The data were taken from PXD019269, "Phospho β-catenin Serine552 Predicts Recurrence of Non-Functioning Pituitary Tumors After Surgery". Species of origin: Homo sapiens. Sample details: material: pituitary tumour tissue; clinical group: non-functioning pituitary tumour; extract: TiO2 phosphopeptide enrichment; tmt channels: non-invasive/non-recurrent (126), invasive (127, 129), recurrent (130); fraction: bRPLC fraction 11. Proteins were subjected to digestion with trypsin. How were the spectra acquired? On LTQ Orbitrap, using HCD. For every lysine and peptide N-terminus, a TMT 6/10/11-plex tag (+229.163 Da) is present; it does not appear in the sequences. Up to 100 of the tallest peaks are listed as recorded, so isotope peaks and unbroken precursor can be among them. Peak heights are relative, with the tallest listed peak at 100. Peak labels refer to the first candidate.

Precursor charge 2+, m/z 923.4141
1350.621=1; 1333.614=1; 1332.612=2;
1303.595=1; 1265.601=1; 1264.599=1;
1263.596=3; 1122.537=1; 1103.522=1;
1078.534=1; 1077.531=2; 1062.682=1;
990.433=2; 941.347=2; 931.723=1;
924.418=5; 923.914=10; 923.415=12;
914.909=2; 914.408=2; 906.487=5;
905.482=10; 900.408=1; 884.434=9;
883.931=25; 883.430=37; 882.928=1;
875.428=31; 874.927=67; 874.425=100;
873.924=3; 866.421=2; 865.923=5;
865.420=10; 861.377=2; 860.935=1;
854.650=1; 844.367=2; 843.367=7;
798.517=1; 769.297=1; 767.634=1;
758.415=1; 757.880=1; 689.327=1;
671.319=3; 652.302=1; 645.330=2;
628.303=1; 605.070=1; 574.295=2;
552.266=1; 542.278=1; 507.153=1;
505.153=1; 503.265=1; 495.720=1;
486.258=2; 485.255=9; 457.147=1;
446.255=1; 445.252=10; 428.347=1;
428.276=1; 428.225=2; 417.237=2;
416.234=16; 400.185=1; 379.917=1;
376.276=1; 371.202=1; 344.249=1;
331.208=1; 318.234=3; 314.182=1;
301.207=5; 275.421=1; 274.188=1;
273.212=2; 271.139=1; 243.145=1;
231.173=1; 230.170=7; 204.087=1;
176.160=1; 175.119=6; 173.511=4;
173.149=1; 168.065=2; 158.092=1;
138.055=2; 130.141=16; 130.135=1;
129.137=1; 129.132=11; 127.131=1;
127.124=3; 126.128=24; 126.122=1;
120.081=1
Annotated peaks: 175.119 (y1), 274.188 (y2), 331.208 (y3), 445.252 (y5), 574.295 (y6), 645.330 (y7), 758.415 (y8), 905.482 (y9), 1077.531 (y11), 1263.596 (y13), 301.207 (b1), 416.234 (b2), 769.297 (b5), 941.347 (b7), 158.092 (y1-NH3), 314.182 (y3-NH3), 371.202 (y4-NH3), 428.225 (y5-NH3), 628.303 (y7-NH3), 1332.612 (y14-H3PO4), 485.255 (b3-H3PO4), 542.278 (b4-H3PO4), 671.319 (b5-H3PO4), 843.367 (b7-H3PO4), 990.433 (b8-H3PO4), 1103.522 (b9-H3PO4), 1303.595 (b11-H3PO4), 273.212 (a1), 874.425 (parent-H3PO4^2+), 914.408 (parent-H2O^2+), 914.909 (parent-NH3^2+), 923.415 (parent^2+), 271.139 (internal-GGGV), 120.081 (immonium F), 230.170 (whole tag), 126.122 (tag reporter), 126.128 (tag reporter), 127.124 (tag reporter), 127.131 (tag reporter), 129.132 (tag reporter), 129.137 (tag reporter), 130.135 (tag reporter), 130.141 (tag reporter), 231.173 (whole tag M+1), 417.237 (b2 M+1), 446.255 (y5 M+1), 486.258 (b3-H3PO4 M+1), 844.367 (b7-H3PO4 M+1), 874.927 (parent-H3PO4^2+ M+1), 875.428 (parent-H3PO4^2+ M+2), 906.487 (y9 M+1), 923.914 (parent^2+ M+1), 924.418 (parent^2+ M+2), 1078.534 (y11 M+1), 1264.599 (y13 M+1), 1265.601 (y13 M+2), 1333.614 (y14-H3PO4 M+1)
Peptide matches:
  ADS[+79.9663]GEGDFLAEGGGVR	99%
Chemical formula: C71[13C]4H118N20[15N]O31P
Mass error: -0.4 ppm
Share of listed intensity explained: 76%
From protein: Fibrinogen alpha chain (FGA, P02671)
Species: Homo sapiens
Cleavage: one end was not made by the enzyme